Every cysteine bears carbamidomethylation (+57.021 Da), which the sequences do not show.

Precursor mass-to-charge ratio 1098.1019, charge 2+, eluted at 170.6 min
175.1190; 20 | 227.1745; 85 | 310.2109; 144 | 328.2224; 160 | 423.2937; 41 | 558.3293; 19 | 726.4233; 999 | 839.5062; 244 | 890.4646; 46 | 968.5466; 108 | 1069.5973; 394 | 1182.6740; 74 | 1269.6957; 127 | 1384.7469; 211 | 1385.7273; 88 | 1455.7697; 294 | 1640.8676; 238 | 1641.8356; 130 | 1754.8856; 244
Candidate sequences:
#1 LITINGQADSITELPAGQVVR | 99%
Chemical formula: C95H163N27O32
Calculated monoisotopic mass: 2194.1957 Da
Precursor mass error: -3.0 ppm
Share of listed intensity explained: 93%
Bond coverage: 14 of 20
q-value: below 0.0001
Protein match: Multicopper oxidase (cumA, Q88P19)
Protein positions: 211-231
Taxon: Pseudomonas putida
Explained peaks:
175.1190 → y1
227.1745 → b2
310.2109 → b3-18
328.2224 → b3
423.2937 → b4-18
558.3293 → y5
726.4233 → y7
839.5062 → y8
968.5466 → y9
1069.5973 → y10
1182.6740 → y11
1269.6957 → y12
1384.7469 → y13
1455.7697 → y14
1640.8676 → y16
1754.8856 → y17

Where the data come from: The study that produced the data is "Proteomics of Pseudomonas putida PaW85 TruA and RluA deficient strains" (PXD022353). The analysed material came from Pseudomonas putida KT2440. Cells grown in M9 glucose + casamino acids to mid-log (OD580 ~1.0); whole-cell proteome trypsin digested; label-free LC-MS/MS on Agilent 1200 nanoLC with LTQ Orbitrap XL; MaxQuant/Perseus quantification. Enzymatic digestion was performed using trypsin. Run on LTQ Orbitrap XL.